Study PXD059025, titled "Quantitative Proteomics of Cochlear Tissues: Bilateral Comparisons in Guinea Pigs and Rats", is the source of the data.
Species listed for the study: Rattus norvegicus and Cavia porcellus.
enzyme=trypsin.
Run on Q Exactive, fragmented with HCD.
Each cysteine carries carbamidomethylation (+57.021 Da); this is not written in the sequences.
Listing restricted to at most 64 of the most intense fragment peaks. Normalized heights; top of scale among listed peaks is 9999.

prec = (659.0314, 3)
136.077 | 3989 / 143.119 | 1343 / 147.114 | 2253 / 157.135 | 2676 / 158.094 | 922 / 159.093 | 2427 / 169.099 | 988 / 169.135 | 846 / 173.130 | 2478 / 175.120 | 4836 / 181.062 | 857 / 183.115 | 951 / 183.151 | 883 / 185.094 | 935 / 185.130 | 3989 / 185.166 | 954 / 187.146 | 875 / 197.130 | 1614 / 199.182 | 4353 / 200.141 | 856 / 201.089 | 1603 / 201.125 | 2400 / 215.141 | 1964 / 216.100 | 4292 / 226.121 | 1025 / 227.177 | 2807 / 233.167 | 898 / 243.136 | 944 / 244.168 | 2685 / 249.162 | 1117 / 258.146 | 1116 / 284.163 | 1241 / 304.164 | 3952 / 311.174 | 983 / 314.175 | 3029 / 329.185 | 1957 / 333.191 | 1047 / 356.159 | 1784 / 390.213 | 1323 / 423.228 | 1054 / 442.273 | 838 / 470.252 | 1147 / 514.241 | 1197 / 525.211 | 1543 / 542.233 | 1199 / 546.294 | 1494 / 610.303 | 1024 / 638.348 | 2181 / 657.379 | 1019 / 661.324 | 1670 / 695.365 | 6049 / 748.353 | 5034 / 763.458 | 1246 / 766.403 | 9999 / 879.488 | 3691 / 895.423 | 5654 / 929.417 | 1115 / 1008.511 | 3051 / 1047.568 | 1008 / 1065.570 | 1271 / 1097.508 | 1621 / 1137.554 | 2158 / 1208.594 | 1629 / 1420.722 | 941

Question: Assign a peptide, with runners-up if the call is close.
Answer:
1. LLSQLPSGNWIAGPAHTGR (confident)

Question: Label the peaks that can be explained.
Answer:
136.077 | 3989 ? / 143.119 | 1343 ? / 147.114 | 2253 ? / 157.135 | 2676 ? / 158.094 | 922 y1-NH3+ / 159.093 | 2427 Imm-W / 169.099 | 988 ? / 169.135 | 846 ? / 173.130 | 2478 ? / 175.120 | 4836 y1+ / 181.062 | 857 ? / 183.115 | 951 ? / 183.151 | 883 ? / 185.094 | 935 ? / 185.130 | 3989 ? / 185.166 | 954 ? / 187.146 | 875 ? / 197.130 | 1614 ? / 199.182 | 4353 a2+ / 200.141 | 856 ? / 201.089 | 1603 ? / 201.125 | 2400 ? / 215.141 | 1964 ? / 216.100 | 4292 ? / 226.121 | 1025 int AGP / 227.177 | 2807 b2+ / 233.167 | 898 ? / 243.136 | 944 ? / 244.168 | 2685 ? / 249.162 | 1117 ? / 258.146 | 1116 ? / 284.163 | 1241 ? / 304.164 | 3952 ? / 311.174 | 983 int LSQ-H2O / 314.175 | 3029 ? / 329.185 | 1957 int LSQ / 333.191 | 1047 y3+ / 356.159 | 1784 int PSGN / 390.213 | 1323 ? / 423.228 | 1054 ? / 442.273 | 838 b4+ / 470.252 | 1147 y4+ / 514.241 | 1197 ? / 525.211 | 1543 ? / 542.233 | 1199 ? / 546.294 | 1494 ? / 610.303 | 1024 y12-NH3++ / 638.348 | 2181 y6+ / 657.379 | 1019 ? / 661.324 | 1670 ? / 695.365 | 6049 y7+ / 748.353 | 5034 ? / 763.458 | 1246 ? / 766.403 | 9999 y8+ / 879.488 | 3691 y9+ / 895.423 | 5654 ? / 929.417 | 1115 ? / 1008.511 | 3051 ? / 1047.568 | 1008 y10-H2O+ / 1065.570 | 1271 y10+ / 1097.508 | 1621 ? / 1137.554 | 2158 ? / 1208.594 | 1629 ? / 1420.722 | 941 y14+

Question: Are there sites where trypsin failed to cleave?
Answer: No missed sites.

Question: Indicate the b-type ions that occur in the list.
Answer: b2 and b4.

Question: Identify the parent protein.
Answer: Cell adhesion molecule CEACAM16 (Ceacam16, D3ZQE1, Rattus norvegicus), residues 362 to 380.